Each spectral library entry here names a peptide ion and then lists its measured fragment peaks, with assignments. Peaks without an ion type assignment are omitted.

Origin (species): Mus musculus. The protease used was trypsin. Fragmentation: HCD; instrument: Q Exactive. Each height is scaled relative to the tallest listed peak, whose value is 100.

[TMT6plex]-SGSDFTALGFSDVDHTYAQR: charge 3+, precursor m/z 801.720
110.072 32% (immonium H)
120.081 100% (immonium F)
136.076 5% (immonium Y)
158.093 5% (y1-NH3)
175.119 30% (y1)
177.102 12% (internal GF-CO)
205.097 7% (internal GF)
230.171 29% (cleaved tag)
235.108 4% (internal FS)
239.114 5% (internal HT)
253.093 10% (internal DH)
286.151 5% (y2-NH3)
303.178 5% (y2)
317.203 5% (b1)
379.191 7% (y6-H2O(2+))
388.196 4% (y6(2+))
461.257 10% (b3)
537.279 18% (y4)
576.284 94% (b4)
638.326 26% (y5)
695.355 4% (a5)
723.351 27% (b5)
757.374 5% (y6-H2O)
775.385 42% (y6)
796.405 6% (a6)
806.390 33% (b6-H2O)
824.400 30% (b6)
867.441 9% (a7)
877.426 9% (b7-H2O)
890.413 15% (y7)
895.437 45% (b7)
989.482 9% (y8)
1008.523 7% (b8)
1065.544 8% (b9)
1104.508 5% (y9)
1191.544 6% (y10)
1192.544 6% (y10 iso1)
1395.629 7% (y12)
Assignment confidence: almost certain, 99%

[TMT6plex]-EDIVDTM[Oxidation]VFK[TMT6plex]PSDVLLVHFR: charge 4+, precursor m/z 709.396
110.072 22% (immonium H)
120.081 16% (immonium F)
167.082 8% (internal PS-H2O)
175.119 20% (y1)
185.092 7% (internal PS)
215.103 7% (internal VD)
230.127 7% (y3(2+))
230.171 100% (cleaved tag)
237.135 8% (internal VH)
249.091 7% (internal TM[Oxidation])
282.108 9% (internal PSD-H2O)
285.135 8% (internal HF)
300.120 13% (internal PSD)
305.162 5% (y2-NH3)
322.188 12% (y2)
359.213 8% (b1)
399.188 6% (internal PSDV)
442.221 8% (y3-NH3)
459.247 20% (y3)
474.241 75% (b2)
505.335 21% (internal FK[TMT6plex])
558.315 25% (y4)
587.324 77% (b3)
604.404 15% (internal VFK[TMT6plex])
657.376 8% (internal K[TMT6plex]PSD)
658.394 5% (a4)
671.400 24% (y5)
686.393 43% (b4)
770.463 6% (y11(2+))
784.484 13% (y6)
801.420 41% (b5)
826.953 5% (b10(2+))
844.000 9% (y12(2+))
844.502 14% (y12(2+) iso1)
883.552 15% (y7)
884.456 19% (b6-H2O)
893.535 10% (y13(2+))
902.467 11% (b6)
976.505 5% (b13(2+))
1182.665 21% (y10)
Assignment confidence: almost certain, 99%